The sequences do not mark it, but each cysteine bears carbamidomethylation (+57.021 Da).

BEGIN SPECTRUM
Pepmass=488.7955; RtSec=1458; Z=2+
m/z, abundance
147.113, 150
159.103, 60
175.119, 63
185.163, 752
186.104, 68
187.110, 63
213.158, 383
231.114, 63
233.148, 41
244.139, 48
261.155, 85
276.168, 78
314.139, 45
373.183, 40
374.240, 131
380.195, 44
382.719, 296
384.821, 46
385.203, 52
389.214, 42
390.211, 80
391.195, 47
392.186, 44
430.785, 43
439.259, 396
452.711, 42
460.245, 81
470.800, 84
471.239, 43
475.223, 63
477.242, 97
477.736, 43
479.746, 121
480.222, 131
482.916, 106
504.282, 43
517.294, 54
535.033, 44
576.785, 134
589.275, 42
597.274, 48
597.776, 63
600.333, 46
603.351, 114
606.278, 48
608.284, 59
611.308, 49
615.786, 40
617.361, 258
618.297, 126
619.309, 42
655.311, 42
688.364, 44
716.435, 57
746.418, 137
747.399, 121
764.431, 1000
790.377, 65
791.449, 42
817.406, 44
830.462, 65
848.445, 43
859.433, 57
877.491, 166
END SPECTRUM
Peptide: VLFKDLNK 99%
Modifications: none
Calculated mass: 975.5753 Da
Error: +1.2 ppm
Share of listed intensity explained: 57%
Bonds covered: 6 of 7
Order not fixed by the main ion series: K4-D5
Peak annotations:
147.113  y1
185.163  a2
213.158  b2
261.155  y2
374.240  y3
382.719  y6++
391.195  int(FKD)
439.259  y7++
504.282  int(LFKD)
600.333  y5-NH3
603.351  b5
617.361  y5
716.435  b6
746.418  y6-H2O
747.399  y6-NH3
764.431  y6

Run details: The biological material was derived from Toxoplasma gondii ME49. Biotinylated proteins enriched on streptavidin magnetic beads, separated by SDS-PAGE, in-gel reduced, alkylated and trypsin-digested; peptides analysed by LC-MS/MS on Orbitrap Astral and Orbitrap Eclipse. The sample: extract: streptavidin enrichment of biotinylated proteins, in-gel tryptic digest. Digestion enzyme: trypsin.